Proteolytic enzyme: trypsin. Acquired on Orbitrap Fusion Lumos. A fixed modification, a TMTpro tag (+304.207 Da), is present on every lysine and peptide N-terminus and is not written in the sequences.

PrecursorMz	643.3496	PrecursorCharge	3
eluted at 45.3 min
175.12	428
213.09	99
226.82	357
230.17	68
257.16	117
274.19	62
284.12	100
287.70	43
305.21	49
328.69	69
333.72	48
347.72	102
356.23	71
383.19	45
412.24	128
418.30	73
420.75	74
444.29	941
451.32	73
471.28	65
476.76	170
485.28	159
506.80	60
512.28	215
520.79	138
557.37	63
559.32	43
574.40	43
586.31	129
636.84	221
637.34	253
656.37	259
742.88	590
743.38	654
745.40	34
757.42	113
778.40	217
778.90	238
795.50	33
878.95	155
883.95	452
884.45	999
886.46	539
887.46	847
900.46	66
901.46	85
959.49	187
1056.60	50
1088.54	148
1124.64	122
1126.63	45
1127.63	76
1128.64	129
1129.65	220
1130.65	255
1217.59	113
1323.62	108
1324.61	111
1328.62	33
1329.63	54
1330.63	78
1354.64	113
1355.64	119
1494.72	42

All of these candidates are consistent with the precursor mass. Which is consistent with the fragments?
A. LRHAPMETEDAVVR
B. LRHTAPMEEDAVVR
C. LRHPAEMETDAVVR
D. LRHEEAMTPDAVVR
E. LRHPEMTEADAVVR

Candidate D. For the b and y ions, the match counts are 12 for A, 12 for B, 12 for C, 22 for D and 12 for E.

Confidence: confident
Peak annotations: y1 at 175.12, y2 at 274.19, y4 at 444.29, y5 at 559.32, y6 at 656.37, y6++ at 328.69, y7 at 757.42, y9 at 959.49, y10 at 1088.54, y11 at 1217.59, y12 at 1354.64, b1 at 418.30, b2 at 574.40, b2++ at 287.70, b3++ at 356.23, b4++ at 420.75, b5++ at 485.28, b6++ at 520.79, b7++ at 586.31, b8++ at 636.84, b10++ at 742.88, b11++ at 778.40, y2-NH3 at 257.16, b2-NH3 at 557.37, b3-NH3++ at 347.72, b4-NH3++ at 412.24, b5-NH3++ at 476.76, b6-NH3++ at 512.28, p-H2O+++ at 637.34, int(PD) at 213.09, int(PDA) at 284.12, int(PDAV) at 383.19, whole tag at 305.21, b10++ isotope at 743.38, b11++ isotope at 778.90, y12 isotope at 1355.64